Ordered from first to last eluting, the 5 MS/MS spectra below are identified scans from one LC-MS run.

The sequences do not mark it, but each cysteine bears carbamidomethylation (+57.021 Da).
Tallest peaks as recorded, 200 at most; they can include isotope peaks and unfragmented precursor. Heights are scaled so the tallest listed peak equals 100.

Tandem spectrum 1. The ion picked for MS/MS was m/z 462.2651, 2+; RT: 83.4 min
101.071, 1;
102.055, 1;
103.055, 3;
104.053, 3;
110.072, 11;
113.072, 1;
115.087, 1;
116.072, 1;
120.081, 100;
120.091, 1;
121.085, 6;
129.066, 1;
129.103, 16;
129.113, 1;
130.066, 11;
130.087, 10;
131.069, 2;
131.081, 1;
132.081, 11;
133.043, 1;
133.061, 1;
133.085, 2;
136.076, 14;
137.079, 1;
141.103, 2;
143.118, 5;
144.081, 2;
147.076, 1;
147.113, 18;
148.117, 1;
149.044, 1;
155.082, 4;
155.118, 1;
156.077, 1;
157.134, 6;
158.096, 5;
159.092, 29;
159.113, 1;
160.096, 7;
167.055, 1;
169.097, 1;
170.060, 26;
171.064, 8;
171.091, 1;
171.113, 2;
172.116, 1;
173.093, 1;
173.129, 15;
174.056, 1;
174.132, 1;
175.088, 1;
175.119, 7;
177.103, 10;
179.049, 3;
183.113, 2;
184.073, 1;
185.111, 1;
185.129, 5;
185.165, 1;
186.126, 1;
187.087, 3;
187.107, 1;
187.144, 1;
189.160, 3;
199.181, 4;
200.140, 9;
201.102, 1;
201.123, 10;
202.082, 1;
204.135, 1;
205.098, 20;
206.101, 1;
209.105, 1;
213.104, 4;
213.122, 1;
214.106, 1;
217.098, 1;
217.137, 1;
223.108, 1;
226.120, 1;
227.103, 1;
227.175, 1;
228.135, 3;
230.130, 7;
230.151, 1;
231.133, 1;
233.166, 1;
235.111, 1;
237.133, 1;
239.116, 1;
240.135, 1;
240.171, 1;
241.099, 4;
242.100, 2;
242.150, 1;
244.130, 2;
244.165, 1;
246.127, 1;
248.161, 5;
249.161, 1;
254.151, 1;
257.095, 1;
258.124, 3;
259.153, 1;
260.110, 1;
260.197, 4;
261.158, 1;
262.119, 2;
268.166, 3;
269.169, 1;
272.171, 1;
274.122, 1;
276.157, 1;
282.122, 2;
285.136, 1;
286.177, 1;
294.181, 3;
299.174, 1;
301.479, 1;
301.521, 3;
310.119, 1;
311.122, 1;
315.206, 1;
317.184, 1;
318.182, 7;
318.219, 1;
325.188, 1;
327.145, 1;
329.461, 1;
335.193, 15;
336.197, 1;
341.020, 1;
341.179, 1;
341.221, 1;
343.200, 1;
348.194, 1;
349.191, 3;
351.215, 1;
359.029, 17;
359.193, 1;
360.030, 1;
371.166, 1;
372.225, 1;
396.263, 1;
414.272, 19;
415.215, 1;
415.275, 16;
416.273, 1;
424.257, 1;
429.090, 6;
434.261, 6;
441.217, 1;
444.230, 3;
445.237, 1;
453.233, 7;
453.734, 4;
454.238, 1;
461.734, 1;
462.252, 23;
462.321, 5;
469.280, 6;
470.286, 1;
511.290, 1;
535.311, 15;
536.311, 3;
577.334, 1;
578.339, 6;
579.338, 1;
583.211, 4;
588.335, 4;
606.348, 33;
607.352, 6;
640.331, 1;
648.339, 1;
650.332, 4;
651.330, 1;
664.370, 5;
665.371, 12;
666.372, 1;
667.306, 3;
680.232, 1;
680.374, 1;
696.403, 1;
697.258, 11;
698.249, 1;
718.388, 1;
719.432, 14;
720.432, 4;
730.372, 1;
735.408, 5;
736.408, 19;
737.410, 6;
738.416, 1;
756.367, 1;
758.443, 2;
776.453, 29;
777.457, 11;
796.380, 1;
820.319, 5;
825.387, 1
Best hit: FGLATVSTK 99%
Protein: SAP domain-containing ribonucleoprotein (SARNP, A0A8V1A3K2); Position in protein: 127-135; Observed mass: 922.516 Da
Assigned peaks: imm(F) 120.081, imm(F) 13C 121.085, y1-18 129.103, y1-17 130.087, int. GL-28 143.118, y1 147.113, y1 13C 148.117, int. AT-18 155.082, int. LA-28 157.134, int. VS-28 159.113, int. VS-18 169.097, int. GL 171.113, int. AT 173.093, int. TV-28 173.129, int. TV-28 13C 174.132, a2 177.103, int. TV-18 183.113, int. LA 185.129, b2-18 187.087, int. VS 187.107, int. TV 201.123, b2 205.098, b2 13C 206.101, y2-18 230.151, int. GLA 242.150, y2 248.161, y5-18^2 259.153, int. LAT-18 268.166, int. LAT-18 13C 269.169, int. LAT 286.177, y3-18 317.184, b3 318.182, y3 335.193, y3 13C 336.197, int. GLAT 343.200, y7-18^2 351.215, int. ATVS 359.193, y4 434.261, y5 535.311, y5 13C 536.311, y6-18 588.335, y6 606.348, y6 13C 607.352, y7 719.432, y7 13C 720.432, y8-18 758.443, y8 776.453, y8 13C 777.457

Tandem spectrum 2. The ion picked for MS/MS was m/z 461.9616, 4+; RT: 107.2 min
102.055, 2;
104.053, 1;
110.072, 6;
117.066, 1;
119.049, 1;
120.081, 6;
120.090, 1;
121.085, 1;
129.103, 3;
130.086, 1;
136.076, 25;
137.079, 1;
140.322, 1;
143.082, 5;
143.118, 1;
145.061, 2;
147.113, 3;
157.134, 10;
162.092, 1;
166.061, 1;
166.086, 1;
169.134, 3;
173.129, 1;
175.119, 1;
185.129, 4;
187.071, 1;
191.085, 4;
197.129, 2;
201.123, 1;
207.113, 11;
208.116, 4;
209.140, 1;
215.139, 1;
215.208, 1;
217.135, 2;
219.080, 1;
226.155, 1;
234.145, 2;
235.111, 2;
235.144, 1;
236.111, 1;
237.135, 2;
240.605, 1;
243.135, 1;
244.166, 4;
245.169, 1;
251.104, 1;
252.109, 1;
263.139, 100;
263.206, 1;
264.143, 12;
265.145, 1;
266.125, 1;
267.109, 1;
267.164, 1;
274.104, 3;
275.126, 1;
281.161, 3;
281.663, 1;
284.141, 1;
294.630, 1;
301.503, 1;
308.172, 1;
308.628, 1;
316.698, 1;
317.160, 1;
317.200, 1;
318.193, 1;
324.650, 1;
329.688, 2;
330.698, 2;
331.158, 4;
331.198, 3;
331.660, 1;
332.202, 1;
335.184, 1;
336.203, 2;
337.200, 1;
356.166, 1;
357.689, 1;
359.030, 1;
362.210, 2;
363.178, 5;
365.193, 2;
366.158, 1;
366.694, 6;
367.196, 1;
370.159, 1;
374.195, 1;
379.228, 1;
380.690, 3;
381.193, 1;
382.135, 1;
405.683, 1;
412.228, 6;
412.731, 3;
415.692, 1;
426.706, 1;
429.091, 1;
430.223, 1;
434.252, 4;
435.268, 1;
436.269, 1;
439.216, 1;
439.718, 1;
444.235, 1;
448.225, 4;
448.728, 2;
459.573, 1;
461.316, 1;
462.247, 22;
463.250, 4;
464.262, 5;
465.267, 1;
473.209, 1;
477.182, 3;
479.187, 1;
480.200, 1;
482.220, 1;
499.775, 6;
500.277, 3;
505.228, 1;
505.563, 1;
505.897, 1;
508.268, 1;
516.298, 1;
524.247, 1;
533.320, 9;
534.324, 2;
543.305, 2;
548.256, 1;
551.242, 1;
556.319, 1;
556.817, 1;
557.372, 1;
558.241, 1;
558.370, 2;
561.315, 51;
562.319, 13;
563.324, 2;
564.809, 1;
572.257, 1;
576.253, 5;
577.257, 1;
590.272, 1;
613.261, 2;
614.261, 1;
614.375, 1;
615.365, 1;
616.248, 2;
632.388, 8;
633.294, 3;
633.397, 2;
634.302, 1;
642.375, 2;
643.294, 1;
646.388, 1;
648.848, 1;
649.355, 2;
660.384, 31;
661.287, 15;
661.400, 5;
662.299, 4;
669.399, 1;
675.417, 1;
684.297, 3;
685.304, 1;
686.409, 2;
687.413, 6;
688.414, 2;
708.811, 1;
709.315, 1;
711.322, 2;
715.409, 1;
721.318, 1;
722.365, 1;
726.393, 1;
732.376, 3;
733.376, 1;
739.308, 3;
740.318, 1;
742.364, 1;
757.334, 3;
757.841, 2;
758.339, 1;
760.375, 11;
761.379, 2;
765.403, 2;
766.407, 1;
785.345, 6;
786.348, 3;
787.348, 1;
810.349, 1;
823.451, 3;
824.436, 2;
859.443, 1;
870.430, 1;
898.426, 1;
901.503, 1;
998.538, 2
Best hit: ISMPHEDHITAMCFR 90%
Protein: WD repeat domain 75 (WDR75, A0A8V0YHC2); Position in protein: 457-471; Observed mass: 1843.817 Da
Assigned peaks: imm(E) 102.055, imm(M) 104.053, imm(H) 110.072, imm(F) 120.081, imm(F) 13C 121.085, a2 173.129, y1 175.119, b2 201.123, y3 482.220, y12^3 505.228, y12^3 13C 505.563, y12^3 13C2 505.897, y4 613.261, y4 13C 614.261, y5 684.297, y5 13C 685.304, y11^2 708.811, y11^2 13C 709.315, y12^2 757.334, y12^2 13C 757.841, y12^2 13C2 758.339, y6 785.345, y6 13C 786.348, y6 13C2 787.348, b7 810.349, y7 898.426

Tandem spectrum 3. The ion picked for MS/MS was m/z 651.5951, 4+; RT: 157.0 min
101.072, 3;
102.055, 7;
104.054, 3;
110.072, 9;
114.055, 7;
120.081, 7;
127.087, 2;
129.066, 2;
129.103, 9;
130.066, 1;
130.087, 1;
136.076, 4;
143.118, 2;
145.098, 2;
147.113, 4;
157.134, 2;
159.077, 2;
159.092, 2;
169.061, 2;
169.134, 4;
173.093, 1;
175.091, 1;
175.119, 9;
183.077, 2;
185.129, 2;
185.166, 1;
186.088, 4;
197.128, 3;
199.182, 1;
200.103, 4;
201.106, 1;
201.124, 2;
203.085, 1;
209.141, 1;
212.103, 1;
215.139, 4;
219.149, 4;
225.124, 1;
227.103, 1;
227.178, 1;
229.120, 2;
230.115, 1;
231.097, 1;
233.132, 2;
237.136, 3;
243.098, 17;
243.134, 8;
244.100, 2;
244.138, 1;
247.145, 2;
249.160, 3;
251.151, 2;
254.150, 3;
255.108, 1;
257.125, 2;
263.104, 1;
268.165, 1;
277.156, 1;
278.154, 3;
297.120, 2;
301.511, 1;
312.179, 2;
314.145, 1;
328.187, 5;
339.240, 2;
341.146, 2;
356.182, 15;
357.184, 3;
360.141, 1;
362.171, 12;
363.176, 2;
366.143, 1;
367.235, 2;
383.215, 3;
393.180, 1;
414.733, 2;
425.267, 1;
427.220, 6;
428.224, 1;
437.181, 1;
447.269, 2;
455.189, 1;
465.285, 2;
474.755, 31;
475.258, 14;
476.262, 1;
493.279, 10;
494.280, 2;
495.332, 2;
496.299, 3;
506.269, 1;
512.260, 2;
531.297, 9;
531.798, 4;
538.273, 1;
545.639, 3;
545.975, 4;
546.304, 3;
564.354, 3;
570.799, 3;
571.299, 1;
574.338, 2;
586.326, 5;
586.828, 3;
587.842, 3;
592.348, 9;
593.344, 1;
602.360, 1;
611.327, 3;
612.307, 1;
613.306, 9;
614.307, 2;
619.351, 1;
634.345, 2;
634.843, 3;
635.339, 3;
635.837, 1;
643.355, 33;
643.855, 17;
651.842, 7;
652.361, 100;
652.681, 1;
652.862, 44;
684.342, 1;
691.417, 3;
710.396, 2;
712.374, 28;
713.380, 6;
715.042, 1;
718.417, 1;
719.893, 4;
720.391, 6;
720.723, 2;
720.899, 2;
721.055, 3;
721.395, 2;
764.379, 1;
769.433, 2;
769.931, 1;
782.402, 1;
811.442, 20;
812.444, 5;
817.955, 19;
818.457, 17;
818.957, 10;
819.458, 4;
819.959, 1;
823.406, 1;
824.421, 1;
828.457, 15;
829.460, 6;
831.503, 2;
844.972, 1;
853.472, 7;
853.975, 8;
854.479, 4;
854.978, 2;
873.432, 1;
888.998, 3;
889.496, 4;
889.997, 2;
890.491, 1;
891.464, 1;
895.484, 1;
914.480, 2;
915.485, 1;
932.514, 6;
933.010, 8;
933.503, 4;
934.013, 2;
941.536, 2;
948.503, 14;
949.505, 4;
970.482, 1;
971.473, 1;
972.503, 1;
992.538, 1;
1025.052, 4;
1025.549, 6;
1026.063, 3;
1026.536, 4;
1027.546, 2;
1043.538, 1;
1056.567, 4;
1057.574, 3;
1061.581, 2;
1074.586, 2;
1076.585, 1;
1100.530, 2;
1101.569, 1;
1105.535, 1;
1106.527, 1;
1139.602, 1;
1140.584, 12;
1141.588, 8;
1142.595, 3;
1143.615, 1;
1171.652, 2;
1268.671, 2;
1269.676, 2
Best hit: [Acetyl]-AELAQGQSAAPVGIKPEGFVDALHR 99%
Protein: Far upstream element binding protein 3 (FUBP3, A0A3Q2TU83); Position in protein: 2-26; Observed mass: 2602.351 Da
Assigned peaks: imm(Q) 101.072, imm(E) 102.055, imm(H) 110.072, b1 114.055, imm(F) 120.081, y1 175.119, int. SAA-18 212.103, int. SAA 230.115, b2 243.098, b2 13C 244.100, int. PVG 254.150, int. AQG 257.125, int. APV 268.165, y2 312.179, int. QGQ 314.145, a3 328.187, int. IKP 339.240, b3 356.182, b3 13C 357.184, int. FVD 362.171, int. FVD 13C 363.176, int. PVGI 367.235, y3 425.267, b4 427.220, b4 13C 428.224, int. PVGIK 495.332, y4 496.299, y15^3 545.639, y15^3 13C 545.975, y15^3 13C2 546.304, y10^2 570.799, y10^2 13C 571.299, y5 611.327, b6 612.307, y11^2 634.843, y11^2 13C 635.339, y11^2 13C2 635.837, y6 710.396, y13^2 719.893, y13^2 13C 720.391, y13^2 13C2 720.899, y13^2 13C3 721.395, y14^2 769.433, y14^2 13C 769.931, y15^2 817.955, y15^2 13C 818.457, y15^2 13C2 818.957, y15^2 13C3 819.458, y16-17^2 844.972, y16^2 853.472, y16^2 13C 853.975, y16^2 13C2 854.479, y16^2 13C3 854.978, y17^2 888.998, y17^2 13C 889.496, y17^2 13C2 889.997, y17^2 13C3 890.491, y8 914.480, y8 13C 915.485, y18^2 932.514, y18^2 13C 933.010, y20^2 1025.052, y20^2 13C 1025.549, y9 1043.538, y10 1140.584, y10 13C 1141.588, y10 13C2 1142.595, y11 1268.671, y11 13C 1269.676
Probably co-isolated: MPDQLVILDMK, charge 2, m/z 651.84; its peaks: y1 147.113, y2 278.154, y3 393.180, y4 506.269, y5 619.351, b6 684.342, y6 718.417, y7 831.503, y9 1074.586

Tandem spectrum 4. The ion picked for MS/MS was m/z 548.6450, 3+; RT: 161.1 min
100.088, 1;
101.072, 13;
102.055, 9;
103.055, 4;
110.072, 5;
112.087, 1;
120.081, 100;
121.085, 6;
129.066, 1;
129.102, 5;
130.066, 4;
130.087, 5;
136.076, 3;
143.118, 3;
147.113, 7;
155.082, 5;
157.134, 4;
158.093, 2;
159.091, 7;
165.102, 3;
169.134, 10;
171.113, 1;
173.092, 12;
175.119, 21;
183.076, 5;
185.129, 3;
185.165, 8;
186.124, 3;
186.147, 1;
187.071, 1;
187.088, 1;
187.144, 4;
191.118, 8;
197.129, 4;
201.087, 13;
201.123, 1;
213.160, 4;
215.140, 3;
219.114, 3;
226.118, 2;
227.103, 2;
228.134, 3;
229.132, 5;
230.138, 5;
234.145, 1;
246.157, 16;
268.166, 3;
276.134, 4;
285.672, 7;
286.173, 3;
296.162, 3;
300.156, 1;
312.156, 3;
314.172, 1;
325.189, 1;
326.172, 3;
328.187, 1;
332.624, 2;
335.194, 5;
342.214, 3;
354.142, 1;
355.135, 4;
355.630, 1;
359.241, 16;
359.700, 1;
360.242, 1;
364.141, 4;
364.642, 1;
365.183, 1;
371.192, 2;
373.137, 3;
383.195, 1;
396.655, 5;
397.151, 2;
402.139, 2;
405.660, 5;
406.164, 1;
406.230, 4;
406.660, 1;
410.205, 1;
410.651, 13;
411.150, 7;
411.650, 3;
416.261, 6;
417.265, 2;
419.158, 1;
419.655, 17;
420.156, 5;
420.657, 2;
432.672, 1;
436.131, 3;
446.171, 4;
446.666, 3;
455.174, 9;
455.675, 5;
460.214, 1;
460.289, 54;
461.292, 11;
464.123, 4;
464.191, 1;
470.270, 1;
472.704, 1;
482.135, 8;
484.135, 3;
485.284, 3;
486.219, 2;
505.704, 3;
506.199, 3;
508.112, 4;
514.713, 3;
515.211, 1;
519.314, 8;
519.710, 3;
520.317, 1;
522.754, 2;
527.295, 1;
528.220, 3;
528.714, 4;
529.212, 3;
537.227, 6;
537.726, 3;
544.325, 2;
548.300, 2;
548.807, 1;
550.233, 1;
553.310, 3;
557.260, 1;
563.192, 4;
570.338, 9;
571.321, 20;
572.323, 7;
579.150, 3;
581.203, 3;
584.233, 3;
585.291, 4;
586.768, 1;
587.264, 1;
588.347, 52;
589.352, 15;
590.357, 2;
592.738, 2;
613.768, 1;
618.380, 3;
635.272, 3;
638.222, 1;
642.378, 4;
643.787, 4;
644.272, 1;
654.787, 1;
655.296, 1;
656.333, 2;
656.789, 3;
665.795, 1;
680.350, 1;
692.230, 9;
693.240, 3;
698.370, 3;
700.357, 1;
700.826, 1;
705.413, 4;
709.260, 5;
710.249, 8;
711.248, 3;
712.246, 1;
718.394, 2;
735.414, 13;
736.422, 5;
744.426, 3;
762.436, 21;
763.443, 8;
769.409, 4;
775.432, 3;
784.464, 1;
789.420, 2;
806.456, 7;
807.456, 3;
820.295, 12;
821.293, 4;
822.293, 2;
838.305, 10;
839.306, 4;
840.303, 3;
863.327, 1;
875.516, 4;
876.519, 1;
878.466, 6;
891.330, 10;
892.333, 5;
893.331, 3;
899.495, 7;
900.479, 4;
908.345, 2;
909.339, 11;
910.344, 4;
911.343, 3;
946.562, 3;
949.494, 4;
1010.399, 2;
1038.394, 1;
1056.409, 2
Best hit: VLDAEGLALGSVIATSK 90%
Protein: pre-rRNA 2'-O-ribose RNA methyltransferase FTSJ3 (FTSJ3, Q5ZKM1); Position in protein: 649-665; Observed mass: 1642.913 Da
Assigned peaks: imm(E) 102.055, y1-18 129.102, y1-17 130.087, y1 147.113, a2 185.165, b2 213.160, y2 234.145, b3 328.187, y3 335.194, y4 406.230, y5 519.314, y5 13C 520.317, b6 585.291, y6 618.380, b7 698.370, y7 705.413, y8-18 744.426, y8 762.436, y8 13C 763.443, b8 769.409, y9 875.516, y9 13C 876.519, y10 946.562

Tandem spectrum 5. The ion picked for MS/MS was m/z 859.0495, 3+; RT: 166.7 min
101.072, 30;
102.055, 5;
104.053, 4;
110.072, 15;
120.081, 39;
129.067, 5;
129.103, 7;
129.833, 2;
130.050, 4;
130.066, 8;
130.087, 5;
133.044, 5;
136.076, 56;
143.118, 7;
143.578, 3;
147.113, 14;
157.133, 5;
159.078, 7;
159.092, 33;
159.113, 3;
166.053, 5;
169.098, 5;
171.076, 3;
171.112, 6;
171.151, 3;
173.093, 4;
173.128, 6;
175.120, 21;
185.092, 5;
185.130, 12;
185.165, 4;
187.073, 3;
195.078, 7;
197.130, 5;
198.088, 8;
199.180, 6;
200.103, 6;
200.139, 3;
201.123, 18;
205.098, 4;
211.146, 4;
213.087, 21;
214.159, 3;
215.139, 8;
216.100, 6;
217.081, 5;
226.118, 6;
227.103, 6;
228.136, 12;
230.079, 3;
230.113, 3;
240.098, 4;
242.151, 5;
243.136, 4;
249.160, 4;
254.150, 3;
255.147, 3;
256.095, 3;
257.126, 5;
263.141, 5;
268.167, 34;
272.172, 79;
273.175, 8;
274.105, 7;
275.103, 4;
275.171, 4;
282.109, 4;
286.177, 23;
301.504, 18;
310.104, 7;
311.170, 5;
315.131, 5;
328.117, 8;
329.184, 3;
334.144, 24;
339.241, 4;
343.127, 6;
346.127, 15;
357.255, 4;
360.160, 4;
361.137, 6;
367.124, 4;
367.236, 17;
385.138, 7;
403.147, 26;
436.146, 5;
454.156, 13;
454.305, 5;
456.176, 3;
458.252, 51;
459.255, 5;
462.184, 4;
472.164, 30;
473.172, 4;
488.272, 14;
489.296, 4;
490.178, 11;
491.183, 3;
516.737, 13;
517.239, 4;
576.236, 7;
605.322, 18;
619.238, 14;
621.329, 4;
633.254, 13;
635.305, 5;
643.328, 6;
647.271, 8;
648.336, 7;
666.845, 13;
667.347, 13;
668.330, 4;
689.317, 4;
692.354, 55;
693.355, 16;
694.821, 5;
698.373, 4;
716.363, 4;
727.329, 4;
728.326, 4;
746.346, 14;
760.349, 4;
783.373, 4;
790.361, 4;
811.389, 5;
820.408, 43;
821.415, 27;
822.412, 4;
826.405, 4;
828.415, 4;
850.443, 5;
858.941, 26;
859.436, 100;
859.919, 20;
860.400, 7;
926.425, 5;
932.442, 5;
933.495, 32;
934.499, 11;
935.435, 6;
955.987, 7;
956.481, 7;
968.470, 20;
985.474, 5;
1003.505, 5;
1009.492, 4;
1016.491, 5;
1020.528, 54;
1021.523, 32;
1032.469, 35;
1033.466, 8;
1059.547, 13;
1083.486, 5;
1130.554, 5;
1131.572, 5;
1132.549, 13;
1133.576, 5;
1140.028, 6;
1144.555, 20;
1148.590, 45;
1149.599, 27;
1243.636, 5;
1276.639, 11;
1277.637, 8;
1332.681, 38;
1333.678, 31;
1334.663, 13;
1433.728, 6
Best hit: [Acetyl]-STDGSFGTGSSSDAQQSLQSFWPR 99%
Protein: Nuclear transcription factor Y subunit gamma (NFYC, A0A8V0YZQ1); Position in protein: 75-98; Observed mass: 2574.127 Da
Assigned peaks: imm(Q) 101.072, a1 102.055, imm(F) 120.081, b1 130.050, int. GT 159.078, imm(W) 159.092, int. SL-28 173.128, y1 175.120, int. DA 187.073, int. QS-18 198.088, int. AQ 200.103, int. SL 201.123, int. FG 205.098, b2-18 213.087, int. QS 216.100, int. TD 217.081, int. LQ 242.151, y2-17 255.147, int. TDG-18 256.095, int. QQ 257.126, y2 272.172, y2 13C 273.175, int. TDG 274.105, int. QSL-18 311.170, int. DAQ 315.131, b3-18 328.117, int. QSL 329.184, b3 346.127, int. TDGS 361.137, b4-18 385.138, b4 403.147, y3 458.252, y3 13C 459.255, a5 462.184, b5-18 472.164, b5 490.178, b5 13C 491.183, y4 605.322, b6-18 619.238, y5 692.354, y5 13C 693.355, y6 820.408, y6 13C 821.415, y6 13C2 822.412, y17-18^2 932.442, y7 933.495, y7 13C 934.499, y8-17 1003.505, y8 1020.528, y8 13C 1021.523, y9-17 1131.572, y9 1148.590, y9 13C 1149.599, y10 1276.639, y10 13C 1277.637

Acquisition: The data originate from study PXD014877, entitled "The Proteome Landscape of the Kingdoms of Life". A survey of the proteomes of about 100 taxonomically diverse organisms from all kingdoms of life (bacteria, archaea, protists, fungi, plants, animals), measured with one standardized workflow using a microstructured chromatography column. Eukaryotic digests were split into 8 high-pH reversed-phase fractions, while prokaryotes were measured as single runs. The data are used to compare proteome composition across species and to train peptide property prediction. Conditions of this sample: organism: Gallus gallus; fraction: high-pH fraction 7. Cleavage enzyme: trypsin. Peptides were fragmented with HCD and the spectra were recorded on Q Exactive.